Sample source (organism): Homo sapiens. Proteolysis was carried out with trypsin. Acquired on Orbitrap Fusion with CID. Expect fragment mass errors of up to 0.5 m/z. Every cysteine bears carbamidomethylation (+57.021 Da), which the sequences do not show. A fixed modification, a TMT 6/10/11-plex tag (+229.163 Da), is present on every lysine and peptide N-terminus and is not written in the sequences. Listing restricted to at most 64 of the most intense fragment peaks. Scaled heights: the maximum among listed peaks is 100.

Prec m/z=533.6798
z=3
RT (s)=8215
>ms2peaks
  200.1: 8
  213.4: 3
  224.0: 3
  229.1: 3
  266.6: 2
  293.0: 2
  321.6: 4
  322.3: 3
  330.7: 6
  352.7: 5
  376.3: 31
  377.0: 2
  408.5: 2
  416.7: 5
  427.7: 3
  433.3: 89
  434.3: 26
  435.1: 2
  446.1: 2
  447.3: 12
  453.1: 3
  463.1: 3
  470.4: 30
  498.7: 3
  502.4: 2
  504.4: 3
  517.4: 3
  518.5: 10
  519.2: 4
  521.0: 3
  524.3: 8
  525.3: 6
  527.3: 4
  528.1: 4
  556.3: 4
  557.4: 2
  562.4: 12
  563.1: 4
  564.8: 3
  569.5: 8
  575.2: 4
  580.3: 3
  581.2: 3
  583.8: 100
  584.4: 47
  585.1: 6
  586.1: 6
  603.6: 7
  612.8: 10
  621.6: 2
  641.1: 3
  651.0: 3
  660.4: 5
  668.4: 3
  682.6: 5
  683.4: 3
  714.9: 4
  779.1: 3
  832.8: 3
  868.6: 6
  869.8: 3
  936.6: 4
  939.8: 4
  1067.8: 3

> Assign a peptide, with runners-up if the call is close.
ILLLGEAQVGK
Estimated confidence: confident
Not ruled out: none found

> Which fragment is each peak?
376.3 y1, 433.3 y2, 434.3 y2 isotope, 470.4 b7++, 569.5 b3, 583.8 b9++, 612.8 b10++, 660.4 y4, 682.6 b4, 868.6 b6, 869.8 b6 isotope, 1067.8 b8

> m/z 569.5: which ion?
At m/z 569.5: b3, corresponding to the first 3 residues (ILL), charge 1+.